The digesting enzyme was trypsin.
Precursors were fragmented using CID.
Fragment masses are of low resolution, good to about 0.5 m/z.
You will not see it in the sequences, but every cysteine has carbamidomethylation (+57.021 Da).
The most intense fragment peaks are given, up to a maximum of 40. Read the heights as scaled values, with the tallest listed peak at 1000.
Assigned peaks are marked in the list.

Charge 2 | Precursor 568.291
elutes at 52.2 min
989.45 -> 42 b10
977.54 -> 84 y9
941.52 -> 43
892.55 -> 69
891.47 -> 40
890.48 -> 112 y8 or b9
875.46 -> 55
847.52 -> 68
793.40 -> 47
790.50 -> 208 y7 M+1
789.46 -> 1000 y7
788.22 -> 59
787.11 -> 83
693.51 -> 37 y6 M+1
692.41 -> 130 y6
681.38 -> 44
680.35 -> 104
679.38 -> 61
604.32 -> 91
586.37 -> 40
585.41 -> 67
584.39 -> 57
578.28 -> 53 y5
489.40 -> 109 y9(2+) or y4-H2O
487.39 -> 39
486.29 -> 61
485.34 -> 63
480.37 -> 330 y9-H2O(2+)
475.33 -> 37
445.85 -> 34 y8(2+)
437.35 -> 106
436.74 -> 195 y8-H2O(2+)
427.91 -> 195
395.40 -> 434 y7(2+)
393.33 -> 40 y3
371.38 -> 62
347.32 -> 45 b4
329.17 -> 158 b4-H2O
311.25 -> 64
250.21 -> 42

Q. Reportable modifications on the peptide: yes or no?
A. None to report.

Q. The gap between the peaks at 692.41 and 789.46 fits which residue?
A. Measured gap 97.05 versus residue mass 97.05: a match to proline (P).

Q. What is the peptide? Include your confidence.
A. GTSTPNANFVK
Estimated probability: 0.99